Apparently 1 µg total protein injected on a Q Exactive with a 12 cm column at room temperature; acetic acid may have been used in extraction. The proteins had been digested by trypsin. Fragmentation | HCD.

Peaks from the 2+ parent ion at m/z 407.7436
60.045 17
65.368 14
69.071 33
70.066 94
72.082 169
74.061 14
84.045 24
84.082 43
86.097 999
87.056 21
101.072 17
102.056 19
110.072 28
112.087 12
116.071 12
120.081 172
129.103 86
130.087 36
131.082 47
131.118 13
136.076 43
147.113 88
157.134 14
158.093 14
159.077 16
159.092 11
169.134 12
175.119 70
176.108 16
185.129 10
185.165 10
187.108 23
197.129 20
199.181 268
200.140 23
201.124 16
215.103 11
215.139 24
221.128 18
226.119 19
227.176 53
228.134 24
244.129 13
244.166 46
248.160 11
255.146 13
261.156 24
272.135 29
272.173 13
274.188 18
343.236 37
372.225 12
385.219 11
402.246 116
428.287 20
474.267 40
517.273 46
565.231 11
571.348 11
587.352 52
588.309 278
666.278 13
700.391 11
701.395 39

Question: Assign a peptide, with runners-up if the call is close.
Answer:
1. LIADINR (prob. 95%)

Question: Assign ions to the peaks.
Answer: imm(L/I) = 86.10; imm(N) = 87.06; imm(R-NH3) = 112.09; internal IA-CO = 157.13; y1-NH3 = 158.09; y1 = 175.12; internal IA = 185.13; a2 = 199.18; internal IN-CO = 200.14; b2 = 227.18; internal IN = 228.13; y2-NH3 = 272.14; y3-NH3 = 385.22; y3 = 402.25; y4 = 517.27; y5 = 588.31; y6 = 701.40

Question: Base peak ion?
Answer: The peak at m/z 86.097 is assigned to imm(L/I), which represents the immonium ion of leucine or isoleucine.

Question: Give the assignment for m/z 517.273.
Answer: The peak at m/z 517.273 is y4: the last 4 residues (DINR), charge 1+.

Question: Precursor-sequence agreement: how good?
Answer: Error in ppm: +2.2 (calculated m/z 407.7427).

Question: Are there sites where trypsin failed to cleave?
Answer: Zero missed sites.